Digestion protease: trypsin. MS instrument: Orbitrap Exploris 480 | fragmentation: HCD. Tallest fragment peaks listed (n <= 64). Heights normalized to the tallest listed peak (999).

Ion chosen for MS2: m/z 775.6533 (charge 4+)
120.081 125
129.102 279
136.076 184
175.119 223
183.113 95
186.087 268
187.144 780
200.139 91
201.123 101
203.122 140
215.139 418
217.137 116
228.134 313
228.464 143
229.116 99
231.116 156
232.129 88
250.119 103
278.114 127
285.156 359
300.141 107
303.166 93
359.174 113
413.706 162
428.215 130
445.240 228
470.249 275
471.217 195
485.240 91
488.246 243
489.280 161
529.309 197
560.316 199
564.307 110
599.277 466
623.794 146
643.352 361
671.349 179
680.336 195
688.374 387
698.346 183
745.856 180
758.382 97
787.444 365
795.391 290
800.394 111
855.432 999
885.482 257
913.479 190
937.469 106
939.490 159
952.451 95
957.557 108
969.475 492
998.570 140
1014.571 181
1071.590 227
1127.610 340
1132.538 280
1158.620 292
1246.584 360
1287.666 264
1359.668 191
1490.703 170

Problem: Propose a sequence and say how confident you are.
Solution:
1. TIIKWQDLEVGQVVMLNYNPDNPKER [almost certain, 99%]

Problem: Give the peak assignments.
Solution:
175.119  y(1)
529.309  y(4)
643.352  y(5)
758.382  y(6)
855.432  y(7)
428.215  y(7)++
969.475  y(8)
485.240  y(8)++
1132.538  y(9)
1246.584  y(10)
623.794  y(10)++
1359.668  y(11)
680.336  y(11)++
1490.703  y(12)
745.856  y(12)++
795.391  y(13)++
937.469  y(16)++
215.139  b(2)
885.482  b(7)
998.570  b(8)
1127.610  b(9)
564.307  b(9)++
952.451  y(8)-NH3
187.144  a(2)
186.087  internal-GQ
200.139  internal-QV-CO
201.123  internal-DL-CO
203.122  internal-VM-CO
228.134  internal-QV
229.116  internal-DL
231.116  internal-VM
250.119  internal-NY-CO
278.114  internal-NY
285.156  internal-VGQ
359.174  internal-MLN
136.076  immonium Y